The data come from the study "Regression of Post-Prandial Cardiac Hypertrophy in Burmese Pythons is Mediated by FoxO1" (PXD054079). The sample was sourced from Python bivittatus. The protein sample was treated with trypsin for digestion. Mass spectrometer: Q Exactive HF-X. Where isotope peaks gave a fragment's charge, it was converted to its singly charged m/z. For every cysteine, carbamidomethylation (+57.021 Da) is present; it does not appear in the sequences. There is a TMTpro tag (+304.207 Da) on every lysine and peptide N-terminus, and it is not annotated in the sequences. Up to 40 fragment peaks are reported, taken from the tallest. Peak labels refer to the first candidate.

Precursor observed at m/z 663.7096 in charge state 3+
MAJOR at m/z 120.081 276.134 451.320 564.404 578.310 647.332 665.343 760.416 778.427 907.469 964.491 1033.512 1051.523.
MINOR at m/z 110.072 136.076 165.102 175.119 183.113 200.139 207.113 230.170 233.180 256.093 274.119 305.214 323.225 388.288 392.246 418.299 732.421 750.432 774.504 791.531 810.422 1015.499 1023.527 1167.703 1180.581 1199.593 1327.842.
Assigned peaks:
  120.08 Imm-F
  276.13 internal FQ
  305.21 intact tag
  392.25 b1
  451.32 y1
  564.40 y2
  578.31 b3
  647.33 b4-H2O
  665.34 b4
  750.43 a5
  760.42 b5-H2O
  774.50 y4-NH3
  778.43 b5
  791.53 y4
  907.47 b6
  964.49 b7
  1023.53 a8
  1033.51 b8-H2O
  1051.52 b8
  1180.58 b9-H2O
Best candidate: SGESLEGSFQVIK, 99%
Modifications: only the fixed ones
Calculated monoisotopic mass: 1988.1076 Da
Matched intensity: 80%
Bonds covered: 10 of 12
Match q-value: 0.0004
Source protein: Ubiquitin-like modifier-activating enzyme 6 (UBA6, A0A9F2KUC4)
Location: 644-656